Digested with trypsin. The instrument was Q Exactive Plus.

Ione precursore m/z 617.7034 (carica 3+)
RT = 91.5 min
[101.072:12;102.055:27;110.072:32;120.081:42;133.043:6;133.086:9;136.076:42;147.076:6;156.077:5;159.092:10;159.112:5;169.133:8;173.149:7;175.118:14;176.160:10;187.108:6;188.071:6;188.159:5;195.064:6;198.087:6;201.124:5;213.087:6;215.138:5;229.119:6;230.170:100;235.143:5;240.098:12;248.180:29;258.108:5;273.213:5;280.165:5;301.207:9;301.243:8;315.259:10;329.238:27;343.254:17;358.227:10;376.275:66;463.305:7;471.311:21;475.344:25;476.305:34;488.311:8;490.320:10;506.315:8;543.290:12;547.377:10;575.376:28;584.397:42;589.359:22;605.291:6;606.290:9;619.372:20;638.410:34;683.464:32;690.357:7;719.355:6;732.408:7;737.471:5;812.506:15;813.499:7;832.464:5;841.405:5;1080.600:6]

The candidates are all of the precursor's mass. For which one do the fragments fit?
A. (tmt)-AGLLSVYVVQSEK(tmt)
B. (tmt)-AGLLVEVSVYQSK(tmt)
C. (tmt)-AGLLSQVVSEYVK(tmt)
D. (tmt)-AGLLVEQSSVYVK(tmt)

The answer is D.

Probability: 99%
Identified fragments:
m/z 101.072: imm(Q)
m/z 102.055: imm(E)
m/z 136.076: imm(Y)
m/z 230.170: whole tag
m/z 273.213: a1
m/z 301.207: b1
m/z 358.227: b2
m/z 376.275: y1
m/z 471.311: b3
m/z 475.344: y2
m/z 584.397: b4
m/z 638.410: y3
m/z 683.464: b5
m/z 737.471: y4
m/z 812.506: b6